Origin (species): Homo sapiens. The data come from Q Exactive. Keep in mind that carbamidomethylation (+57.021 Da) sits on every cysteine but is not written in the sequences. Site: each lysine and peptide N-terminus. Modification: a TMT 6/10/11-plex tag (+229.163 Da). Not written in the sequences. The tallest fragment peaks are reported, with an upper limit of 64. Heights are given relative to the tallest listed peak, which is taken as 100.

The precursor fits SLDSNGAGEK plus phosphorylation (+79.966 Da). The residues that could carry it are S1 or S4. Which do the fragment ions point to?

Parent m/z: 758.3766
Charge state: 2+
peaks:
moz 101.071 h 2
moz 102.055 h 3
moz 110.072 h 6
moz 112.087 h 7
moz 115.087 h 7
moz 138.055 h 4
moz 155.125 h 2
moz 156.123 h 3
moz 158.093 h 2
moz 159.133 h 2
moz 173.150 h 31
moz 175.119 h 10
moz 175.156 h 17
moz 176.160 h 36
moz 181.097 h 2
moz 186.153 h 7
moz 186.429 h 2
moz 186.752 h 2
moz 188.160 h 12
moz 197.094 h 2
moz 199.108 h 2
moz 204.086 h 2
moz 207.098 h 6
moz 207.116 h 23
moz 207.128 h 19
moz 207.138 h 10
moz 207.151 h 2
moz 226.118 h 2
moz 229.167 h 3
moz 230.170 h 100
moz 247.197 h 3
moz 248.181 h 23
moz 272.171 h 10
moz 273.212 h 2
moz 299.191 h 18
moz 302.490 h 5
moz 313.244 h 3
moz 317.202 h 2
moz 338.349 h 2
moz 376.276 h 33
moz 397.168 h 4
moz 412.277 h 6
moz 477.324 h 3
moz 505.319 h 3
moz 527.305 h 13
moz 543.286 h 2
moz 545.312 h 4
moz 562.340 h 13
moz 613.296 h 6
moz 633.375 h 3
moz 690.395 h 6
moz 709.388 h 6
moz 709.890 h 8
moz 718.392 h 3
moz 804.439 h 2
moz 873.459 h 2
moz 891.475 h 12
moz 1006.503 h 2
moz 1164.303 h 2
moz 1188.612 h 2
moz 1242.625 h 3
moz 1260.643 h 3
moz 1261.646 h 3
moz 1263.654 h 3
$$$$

It is on S1, making the peptide S[Phospho]LDSNGAGEK. The ion evidence from b1 at 397.168, y7 at 891.475 and y8 at 1006.503 matches a modified S1 and not a modification on S4.

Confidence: confident, 99%
Fragment annotation: y1 at 376.276; y2 at 505.319; y3 at 562.340; y4 at 633.375; y5 at 690.395; y6 at 804.439; y7 at 891.475; y8 at 1006.503; b1 at 397.168; y3-NH3 at 545.312; y7-H2O at 873.459; b2-H3PO4 at 412.277; b3-H3PO4 at 527.305; precursor-H3PO4++ at 709.388; immonium E at 102.055; whole tag at 230.170; precursor-H3PO4++ M+1 at 709.890